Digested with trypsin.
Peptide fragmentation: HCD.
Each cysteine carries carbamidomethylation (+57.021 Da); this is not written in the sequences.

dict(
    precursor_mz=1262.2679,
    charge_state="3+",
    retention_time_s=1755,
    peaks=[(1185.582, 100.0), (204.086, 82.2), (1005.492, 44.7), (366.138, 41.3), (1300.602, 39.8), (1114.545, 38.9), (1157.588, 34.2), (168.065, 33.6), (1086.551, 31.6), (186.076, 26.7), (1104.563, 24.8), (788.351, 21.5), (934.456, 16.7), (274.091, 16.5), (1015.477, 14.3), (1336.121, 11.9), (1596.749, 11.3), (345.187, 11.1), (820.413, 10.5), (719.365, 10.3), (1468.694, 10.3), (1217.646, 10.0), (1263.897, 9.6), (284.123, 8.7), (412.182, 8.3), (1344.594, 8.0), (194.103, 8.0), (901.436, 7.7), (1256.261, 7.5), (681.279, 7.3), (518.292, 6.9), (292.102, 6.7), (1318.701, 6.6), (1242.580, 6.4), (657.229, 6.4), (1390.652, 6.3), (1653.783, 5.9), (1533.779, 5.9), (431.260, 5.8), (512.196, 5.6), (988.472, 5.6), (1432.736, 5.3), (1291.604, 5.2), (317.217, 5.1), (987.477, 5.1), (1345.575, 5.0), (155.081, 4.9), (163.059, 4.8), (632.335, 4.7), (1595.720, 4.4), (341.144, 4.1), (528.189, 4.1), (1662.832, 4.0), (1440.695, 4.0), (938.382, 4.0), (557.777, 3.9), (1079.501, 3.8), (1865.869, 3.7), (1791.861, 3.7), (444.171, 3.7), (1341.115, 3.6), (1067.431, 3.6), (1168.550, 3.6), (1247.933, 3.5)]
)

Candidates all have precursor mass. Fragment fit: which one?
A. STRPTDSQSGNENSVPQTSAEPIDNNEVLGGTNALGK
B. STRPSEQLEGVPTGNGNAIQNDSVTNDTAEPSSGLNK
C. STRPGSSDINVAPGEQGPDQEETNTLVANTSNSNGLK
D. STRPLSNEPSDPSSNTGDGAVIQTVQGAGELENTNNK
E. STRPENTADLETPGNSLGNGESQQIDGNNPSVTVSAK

The peptide is STRPGSSDINVAPGEQGPDQEETNTLVANTSNSNGLK (C). The number of matched b and y ions is 2 for A, 3 for B, 30 for C, 1 for D and 2 for E.

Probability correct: 99%
Fragment matches:
1185.582 → b12
1005.492 → y10
1300.602 → y25(2+)
1114.545 → b11
1157.588 → a12
1086.551 → y11-18
1104.563 → y11
788.351 → b8
934.456 → y9
1015.477 → b10
1336.121 → y26(2+)
1596.749 → b16
345.187 → b3
820.413 → y8
719.365 → y7
1468.694 → b15
1217.646 → y12
284.123 → int PGE
412.182 → int PGEQ
901.436 → b9
1256.261 → precursor-18(3+)
518.292 → y5
1318.701 → y13
1390.652 → b27(2+)
1653.783 → b17
1533.779 → y15
431.260 → y4
988.472 → y10-17
1432.736 → y14
1291.604 → y25-18(2+)
317.217 → y3
987.477 → y10-18
155.081 → int PG
632.335 → y6
341.144 → int PDQ
1662.832 → y16
1440.695 → a15
557.777 → b11(2+)
1865.869 → b19
1791.861 → y17
444.171 → int PGSSD
1341.115 → b26(2+)
1168.550 → b12-17